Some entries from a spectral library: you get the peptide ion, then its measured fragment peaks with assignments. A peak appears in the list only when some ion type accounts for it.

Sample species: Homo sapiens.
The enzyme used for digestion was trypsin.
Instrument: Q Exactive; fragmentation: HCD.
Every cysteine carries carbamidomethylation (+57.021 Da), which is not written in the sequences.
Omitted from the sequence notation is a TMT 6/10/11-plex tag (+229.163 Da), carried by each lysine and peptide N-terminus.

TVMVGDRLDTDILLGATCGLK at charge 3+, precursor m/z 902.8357
230.170 66 whole tag
303.223 10 a1
331.218 23 b1
376.276 62 y1
430.287 19 b2
489.360 11 y2
494.776 7 b7(2+)
546.381 32 y3
561.327 24 b3
572.839 7 y9-NH3(2+)
608.831 37 b9(2+)
660.396 19 b4
706.412 26 y4
707.864 7 b11-H2O(2+)
716.869 100 b11(2+)
773.412 21 b12(2+)
807.460 23 y5
829.953 23 b13(2+)
832.443 19 b6
878.495 10 y6
886.494 7 b14(2+)
887.002 9 b14(2+)+i
915.006 13 b15(2+)
935.520 50 y7
938.030 13 y15(2+)
950.525 10 b16(2+)
971.517 10 b7-NH3
1048.605 20 y8
1161.683 8 y9
1415.716 10 b11-NH3
1432.728 17 b11
Match probability: 0.99

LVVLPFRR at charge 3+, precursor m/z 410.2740
120.081 4 immonium F
157.108 2 y1-H2O
175.119 50 y1
217.134 7 internal PF-CO
230.170 24 whole tag
245.128 3 internal PF
279.661 7 y4-NH3(2+)
288.174 21 y4(2+)
315.259 14 a1
343.254 53 b1
344.715 8 y5(2+)
401.229 10 internal PFR
414.327 9 a2
442.322 100 b2
443.783 8 y7(2+)
461.261 8 y3-NH3
478.287 5 y3
513.396 10 a3
541.391 51 b3
558.314 38 y4-NH3
575.340 24 y4
654.474 9 b4
671.400 8 y5-NH3
688.425 5 y5
770.466 5 y6-NH3
Match probability: 0.99

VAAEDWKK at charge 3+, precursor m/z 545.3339
230.170 100 whole tag
301.244 24 a1
329.239 29 b1
376.275 31 y1
400.276 11 b2
460.310 57 y3(2+)
471.312 6 b3
517.823 7 y4(2+)
600.358 13 b4
629.862 6 b7(2+)
653.381 17 y7(2+)
715.383 42 b5
901.456 6 b6
Match probability: 0.99

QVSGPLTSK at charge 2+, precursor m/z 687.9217
230.170 100 whole tag
330.234 30 a1
358.229 73 b1
376.276 36 y1
429.303 12 a2
457.297 33 b2
463.308 25 y2
544.328 24 b3
564.356 21 y3
583.337 4 b4-H2O
601.350 20 b4
678.918 4 precursor-H2O(2+)
679.410 11 precursor-NH3(2+)
774.490 27 y5
783.489 9 a6
811.490 6 b6
831.515 24 y6
918.546 37 y7
1017.618 31 y8
Match probability: 0.99

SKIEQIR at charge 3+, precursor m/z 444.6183
158.092 13 y1-NH3
175.119 78 y1
230.170 49 whole tag
337.733 44 b2(2+)
394.275 54 b3(2+)
416.260 11 y3
458.797 100 b4(2+)
508.329 9 y6(2+)
522.827 54 b5(2+)
545.304 10 y4
658.384 7 y5
916.584 8 b4
Match probability: 0.99

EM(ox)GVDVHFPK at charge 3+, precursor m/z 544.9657
120.081 8 immonium F
209.140 4 internal VH-CO
230.170 50 whole tag
237.135 11 internal VH
257.140 8 internal HF-CO
285.134 6 internal HF
331.217 5 a1
359.213 8 b1
376.276 43 y1
384.203 4 internal VHF
473.328 100 y2
563.270 5 b3
620.397 17 y3
662.337 4 b4
713.366 55 b5-CH4SO
777.365 37 b5
812.433 21 b6-CH4SO
876.433 20 b6
Match probability: 0.99